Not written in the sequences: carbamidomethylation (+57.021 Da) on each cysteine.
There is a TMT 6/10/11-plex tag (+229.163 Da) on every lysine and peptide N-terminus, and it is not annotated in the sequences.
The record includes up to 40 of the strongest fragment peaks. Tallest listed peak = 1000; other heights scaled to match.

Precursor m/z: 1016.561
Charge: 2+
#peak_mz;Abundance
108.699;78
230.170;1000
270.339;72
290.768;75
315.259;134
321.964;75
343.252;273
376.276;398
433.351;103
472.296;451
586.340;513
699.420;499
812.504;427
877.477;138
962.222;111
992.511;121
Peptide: LENILLDDNCNIK
Estimated probability: 0.99
Modifications: only the fixed ones
Calculated monoisotopic mass: 2031.1076 Da
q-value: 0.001
Source protein: NUAK family SNF1-like kinase 1 (NUAK1, O60285)
Protein's organism: Homo sapiens
Assigned peaks:
230.170: intact tag
315.259: a1
343.252: b1
376.276: y1
472.296: b2
586.340: b3
699.420: b4
812.504: b5
877.477: y5
992.511: y6

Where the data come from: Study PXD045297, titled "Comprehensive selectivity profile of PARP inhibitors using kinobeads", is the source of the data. Organism of origin: Homo sapiens. Sample details: material: lysate mix of HEK293, K-562, HepG2 cells and placenta; method: kinobeads pull-down, TMT labelled. Protease: trypsin.